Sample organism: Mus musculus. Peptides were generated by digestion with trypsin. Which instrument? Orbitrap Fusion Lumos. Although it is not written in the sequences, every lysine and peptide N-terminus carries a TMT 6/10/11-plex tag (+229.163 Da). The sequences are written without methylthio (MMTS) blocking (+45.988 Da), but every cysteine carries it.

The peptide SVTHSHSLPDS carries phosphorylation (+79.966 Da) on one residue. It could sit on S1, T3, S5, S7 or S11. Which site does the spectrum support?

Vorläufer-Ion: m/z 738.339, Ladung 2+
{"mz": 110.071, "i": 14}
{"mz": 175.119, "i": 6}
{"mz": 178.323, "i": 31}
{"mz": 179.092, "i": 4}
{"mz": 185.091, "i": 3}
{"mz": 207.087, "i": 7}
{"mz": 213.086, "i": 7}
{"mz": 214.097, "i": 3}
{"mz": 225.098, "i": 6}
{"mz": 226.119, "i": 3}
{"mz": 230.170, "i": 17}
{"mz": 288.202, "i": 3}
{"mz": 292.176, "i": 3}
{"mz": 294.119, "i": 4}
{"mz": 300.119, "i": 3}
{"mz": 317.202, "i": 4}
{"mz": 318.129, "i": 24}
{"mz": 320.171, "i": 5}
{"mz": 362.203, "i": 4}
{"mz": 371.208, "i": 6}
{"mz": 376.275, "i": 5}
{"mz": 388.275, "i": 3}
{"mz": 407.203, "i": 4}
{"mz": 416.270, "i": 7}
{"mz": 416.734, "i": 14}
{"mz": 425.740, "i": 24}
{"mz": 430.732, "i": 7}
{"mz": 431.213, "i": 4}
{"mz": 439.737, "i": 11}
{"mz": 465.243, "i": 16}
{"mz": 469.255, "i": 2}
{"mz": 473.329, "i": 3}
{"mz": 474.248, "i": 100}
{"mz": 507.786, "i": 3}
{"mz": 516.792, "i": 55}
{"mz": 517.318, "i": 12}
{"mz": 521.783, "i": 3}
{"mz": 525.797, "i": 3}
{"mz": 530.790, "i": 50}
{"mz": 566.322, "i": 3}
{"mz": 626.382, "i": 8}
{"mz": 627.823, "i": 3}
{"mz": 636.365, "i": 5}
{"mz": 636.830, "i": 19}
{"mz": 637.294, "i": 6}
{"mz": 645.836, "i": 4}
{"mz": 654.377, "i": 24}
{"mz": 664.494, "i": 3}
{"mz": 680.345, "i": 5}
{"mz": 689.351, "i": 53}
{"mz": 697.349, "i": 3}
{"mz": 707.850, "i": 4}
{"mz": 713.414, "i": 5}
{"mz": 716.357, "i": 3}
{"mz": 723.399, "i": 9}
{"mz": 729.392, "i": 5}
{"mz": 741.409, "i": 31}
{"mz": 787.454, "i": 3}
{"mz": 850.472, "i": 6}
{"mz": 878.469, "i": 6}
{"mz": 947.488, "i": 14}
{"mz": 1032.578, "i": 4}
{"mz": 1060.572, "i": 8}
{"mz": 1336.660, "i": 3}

Localization to S7 is in line with b5²⁺ at 371.208, b6²⁺ at 439.737 and b5 at 741.409; localization to S5 is not. The ions b3 at 517.318, b4 at 654.377 and b5 at 741.409 fit S7 and not T3. The fragment evidence, y3 at 318.129 and y4 at 431.213, agrees with S7 but not with S11. With the modification at S7, the peptide reads SVTHSHS[+79.9663]LPDS.

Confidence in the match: secure
Ions assigned:
- 110.07: immonium H
- 185.09: PD-CO internal
- 207.09: HS-H2O internal
- 213.09: PD internal
- 225.10: HS internal
- 230.17: tag ion
- 300.12: y3-H2O
- 317.20: b1
- 318.13: y3
- 362.20: b5-H2O²⁺
- 371.21: b5²⁺
- 388.28: a2
- 416.27: b2
- 430.73: b6-H2O²⁺
- 431.21: y4
- 439.74: b6²⁺
- 474.25: b7-H3PO4²⁺
- 517.32: b3
- 530.79: b8-H3PO4²⁺
- 626.38: a4
- 636.37: b4-H2O
- 636.83: b10-H3PO4²⁺
- 637.29: y6-H3PO4
- 654.38: b4
- 689.35: precursor-H3PO4²⁺
- 713.41: a5
- 723.40: b5-H2O
- 741.41: b5
- 850.47: a6
- 878.47: b6
- 947.49: b7-H3PO4
- 1060.57: b8-H3PO4